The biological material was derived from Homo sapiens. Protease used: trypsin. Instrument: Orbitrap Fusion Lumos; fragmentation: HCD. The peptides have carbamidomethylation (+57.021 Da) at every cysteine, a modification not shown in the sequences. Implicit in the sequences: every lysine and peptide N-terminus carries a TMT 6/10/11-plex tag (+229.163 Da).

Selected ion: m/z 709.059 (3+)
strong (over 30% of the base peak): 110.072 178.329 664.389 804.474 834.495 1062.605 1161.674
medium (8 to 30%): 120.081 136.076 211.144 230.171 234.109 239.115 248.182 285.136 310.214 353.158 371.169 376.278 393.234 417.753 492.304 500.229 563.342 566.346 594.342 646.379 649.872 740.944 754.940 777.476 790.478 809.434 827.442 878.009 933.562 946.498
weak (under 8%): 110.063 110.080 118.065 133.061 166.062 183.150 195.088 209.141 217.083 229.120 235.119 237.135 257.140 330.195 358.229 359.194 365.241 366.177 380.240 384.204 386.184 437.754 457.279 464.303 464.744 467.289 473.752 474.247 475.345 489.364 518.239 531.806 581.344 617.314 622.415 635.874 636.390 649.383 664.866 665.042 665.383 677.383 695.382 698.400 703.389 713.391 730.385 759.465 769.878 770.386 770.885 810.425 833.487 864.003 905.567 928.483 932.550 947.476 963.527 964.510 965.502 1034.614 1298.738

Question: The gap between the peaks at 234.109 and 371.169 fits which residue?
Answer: The gap comes to 137.060. The residue that fits is histidine (H), residue mass 137.059.

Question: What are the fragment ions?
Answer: 133.061 y1 +N; 234.109 y2 +T; 371.169 y3 +H; 518.239 y4 +F; 617.314 y5 +V; 730.385 y6 +L; 827.442 y7 +P; 964.510 y8 +H; 393.234 b1 +Y; 492.304 b2 +V; 563.342 b3 +A; 664.389 b4 +T; 777.476 b5 +L; 834.495 b6 +G; 933.562 b7 +V; 1062.605 b8 +E; 1161.674 b9 +V; 1298.738 b10 +H; 649.872 b10++; 698.400 b11++ +P; 754.940 b12++ +L; 804.474 b13++ +V; 878.009 b14++ +F; 217.083 y2-NH3; 353.158 y3-H2O; 500.229 y4-H2O; 809.434 y7-H2O; 810.425 y7-NH3; 946.498 y8-H2O; 947.476 y8-NH3; 473.752 y8-H2O++; 474.247 y8-NH3++; 646.379 b4-H2O; 759.465 b5-H2O; 365.241 a1; 464.303 a2; 636.390 a4; 905.567 a7; 1034.614 a8; 703.389 parent-NH3+++; 183.150 int(PL-CO); 209.141 int(VH-CO); 211.144 int(PL); 229.120 int(VE); 235.119 int(HP); 237.135 int(VH); 239.115 int(HT); 257.140 int(FH-CO); 285.136 int(FH); 310.214 int(PLV); 366.177 int(EVH); 384.204 int(VFH); 386.184 int(FHT); 457.279 int(PLVF); 594.342 int(PLVFH); 110.072 imm. H; 120.081 imm. F; 136.076 imm. Y; 230.171 cleaved tag

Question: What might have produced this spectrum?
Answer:
* YVATLGVEVHPLVFHTN	99%

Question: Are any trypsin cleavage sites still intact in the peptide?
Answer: Count: 0.

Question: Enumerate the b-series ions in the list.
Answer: b1, b2, b3, b4, b5, b6, b7, b8, b9, b10, b11, b12, b13 and b14.

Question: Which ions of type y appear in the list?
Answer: y1, y2, y3, y4, y5, y6, y7 and y8.